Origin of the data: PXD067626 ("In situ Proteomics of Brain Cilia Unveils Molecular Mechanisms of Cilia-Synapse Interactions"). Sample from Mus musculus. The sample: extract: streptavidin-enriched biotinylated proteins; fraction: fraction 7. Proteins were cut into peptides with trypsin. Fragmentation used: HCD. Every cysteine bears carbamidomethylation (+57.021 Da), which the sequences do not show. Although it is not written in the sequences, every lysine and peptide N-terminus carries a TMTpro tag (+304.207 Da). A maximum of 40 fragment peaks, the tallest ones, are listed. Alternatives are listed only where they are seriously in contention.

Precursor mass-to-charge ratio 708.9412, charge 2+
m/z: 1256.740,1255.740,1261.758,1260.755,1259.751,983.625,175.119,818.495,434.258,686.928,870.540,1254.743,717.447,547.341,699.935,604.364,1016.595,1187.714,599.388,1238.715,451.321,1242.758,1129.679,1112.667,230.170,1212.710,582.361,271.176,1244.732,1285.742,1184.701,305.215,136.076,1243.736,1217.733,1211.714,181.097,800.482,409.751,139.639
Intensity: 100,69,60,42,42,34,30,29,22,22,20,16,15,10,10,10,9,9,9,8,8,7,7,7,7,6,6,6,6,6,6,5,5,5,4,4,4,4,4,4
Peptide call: ELGITPTIIR
Confidence: 99%
PTMs: only the fixed ones
Precursor mass error: +0.4 ppm
Explained intensity: 35%
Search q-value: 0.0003
Precursor neutral mass: 1415.868 Da
Residues whose order the peaks leave open: P6-T7
Assignments: 175.119 = y1+, 599.388 = y5+, 870.540 = y8+, 983.625 = y9+, 434.258 = b1+, 547.341 = b2+, 604.364 = b3+, 717.447 = b4+, 818.495 = b5+, 1016.595 = b7+, 1129.679 = b8+, 1242.758 = b9+, 271.176 = y2-NH3+, 582.361 = y5-NH3+, 800.482 = b5-H2O+, 699.935 = precursor-H2O++, 305.215 = whole tag